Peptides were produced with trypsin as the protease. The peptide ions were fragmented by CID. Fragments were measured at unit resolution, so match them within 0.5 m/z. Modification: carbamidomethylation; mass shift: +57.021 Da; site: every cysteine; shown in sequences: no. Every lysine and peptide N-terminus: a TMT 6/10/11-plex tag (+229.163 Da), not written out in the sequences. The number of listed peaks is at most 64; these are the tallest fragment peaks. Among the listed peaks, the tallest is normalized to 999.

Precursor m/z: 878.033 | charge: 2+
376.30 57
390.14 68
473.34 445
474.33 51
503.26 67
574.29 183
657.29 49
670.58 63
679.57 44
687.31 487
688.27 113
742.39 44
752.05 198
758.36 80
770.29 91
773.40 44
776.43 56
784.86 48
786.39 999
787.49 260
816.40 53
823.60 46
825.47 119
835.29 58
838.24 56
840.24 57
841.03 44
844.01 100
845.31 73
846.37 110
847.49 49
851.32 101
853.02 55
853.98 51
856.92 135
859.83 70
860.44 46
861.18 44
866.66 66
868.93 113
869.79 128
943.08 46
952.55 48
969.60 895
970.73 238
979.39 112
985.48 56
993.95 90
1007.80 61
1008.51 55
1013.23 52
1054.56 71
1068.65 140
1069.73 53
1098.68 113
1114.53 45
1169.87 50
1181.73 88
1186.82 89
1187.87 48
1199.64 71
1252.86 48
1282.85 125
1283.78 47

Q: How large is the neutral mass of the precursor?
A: Mass (neutral) 1754.051 Da, computed as (m/z − 1.00728) × 2.

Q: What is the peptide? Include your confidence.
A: CLALVPANTLPK (confidence 0.99)

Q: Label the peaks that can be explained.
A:
ion	m/z
y1	376.30
y2	473.34
y7	969.60
y8	1068.65
y9	1181.73
y10	1252.86
b1	390.14
b2	503.26
b3	574.29
b5	786.39
b10	1282.85
y7-NH3	952.55
b4 or y4	687.31
parent-H2O^2	868.93
parent-NH3^2	869.79
y2 iso1	474.33
b5 iso1	787.49
y7 iso1	970.73
y8 iso1	1069.73
b10 iso1	1283.78